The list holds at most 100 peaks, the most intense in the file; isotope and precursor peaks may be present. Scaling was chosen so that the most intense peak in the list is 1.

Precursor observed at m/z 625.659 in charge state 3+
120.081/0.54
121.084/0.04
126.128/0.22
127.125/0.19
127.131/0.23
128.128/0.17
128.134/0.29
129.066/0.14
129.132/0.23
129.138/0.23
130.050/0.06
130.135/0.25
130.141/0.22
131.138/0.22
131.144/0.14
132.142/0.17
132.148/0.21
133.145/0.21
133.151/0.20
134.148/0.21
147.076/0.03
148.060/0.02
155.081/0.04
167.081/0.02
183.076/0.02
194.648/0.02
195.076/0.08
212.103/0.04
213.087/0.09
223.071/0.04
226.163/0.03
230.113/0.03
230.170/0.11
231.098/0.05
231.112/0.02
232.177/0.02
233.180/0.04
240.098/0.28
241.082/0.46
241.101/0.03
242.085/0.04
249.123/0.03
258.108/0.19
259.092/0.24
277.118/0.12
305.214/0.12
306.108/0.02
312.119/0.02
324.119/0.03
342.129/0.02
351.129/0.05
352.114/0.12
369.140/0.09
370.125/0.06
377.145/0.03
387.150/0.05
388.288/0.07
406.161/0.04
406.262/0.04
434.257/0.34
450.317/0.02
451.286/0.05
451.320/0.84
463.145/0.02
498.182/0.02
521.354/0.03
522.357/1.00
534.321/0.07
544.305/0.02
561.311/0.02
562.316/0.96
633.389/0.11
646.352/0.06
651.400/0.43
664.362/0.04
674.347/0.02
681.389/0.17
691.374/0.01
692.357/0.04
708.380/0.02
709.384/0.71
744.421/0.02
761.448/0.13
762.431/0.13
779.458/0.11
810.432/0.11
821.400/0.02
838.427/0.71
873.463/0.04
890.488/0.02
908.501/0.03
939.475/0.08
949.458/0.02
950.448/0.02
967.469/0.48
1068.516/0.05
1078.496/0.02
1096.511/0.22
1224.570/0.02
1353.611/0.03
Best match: [+304.2071]-EQFEEEQEAK[+304.2071] (prob. 0.99)
Molecular formula: C69[13C]14H129N15[15N]4O29 | Calculated monoisotopic mass: 1873.9555 Da | Bonds covered: 9 of 9 | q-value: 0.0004 | Residues whose order the peaks leave open: none
Annotation: immonium F 120.081 | immonium F 13C 121.084 | tag reporter 126.128 | tag reporter 127.125 | tag reporter 127.131 | tag reporter 128.128 | tag reporter 128.134 | tag reporter 129.132 | tag reporter 129.138 | tag reporter 130.135 | tag reporter 130.141 | tag reporter 131.138 | tag reporter 131.144 | tag reporter 132.142 | tag reporter 132.148 | tag reporter 133.145 | tag reporter 133.151 | tag reporter 134.148 | y1²⁺ 226.163 | int(EQ-CO) 230.113 | int(EE-CO) 231.098 | int(EQ-H2O) 240.098 | int(EE-H2O) 241.082 | int(EQ-H2O) 13C 241.101 | int(EE-H2O) 13C 242.085 | int(FE-CO) 249.123 | int(EQ) 258.108 | int(EE) 259.092 | int(FE) 277.118 | intact tag 305.214 | int(EEQ-H2O) 369.140 | int(EEQ) 387.150 | int(FEE) 406.161 | a1 406.262 | b1 434.257 | y1 451.320 | y2 522.357 | a2 534.321 | b2-H2O 544.305 | b2 562.316 | y3-H2O 633.389 | y3 651.400 | a3 681.389 | b3-H2O 691.374 | b3-NH3 692.357 | b3 709.384 | y4-H2O 761.448 | y4-NH3 762.431 | y4 779.458 | a4 810.432 | b4-NH3 821.400 | b4 838.427 | y5-H2O 890.488 | y5 908.501 | a5 939.475 | b5-H2O 949.458 | b5-NH3 950.448 | b5 967.469 | a6 1068.516 | b6-H2O 1078.496 | b6 1096.511 | b7 1224.570 | b8 1353.611

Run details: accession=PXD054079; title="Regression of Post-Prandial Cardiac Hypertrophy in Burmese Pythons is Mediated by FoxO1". Derived from Python bivittatus. Conditions of this sample: material: heart ventricle tissue; mixed: pooled feeding timepoints (TMT multiplex). The protease used was trypsin. The measurements were made on Q Exactive HF-X. Where isotope peaks gave a fragment's charge, it was converted to its singly charged m/z.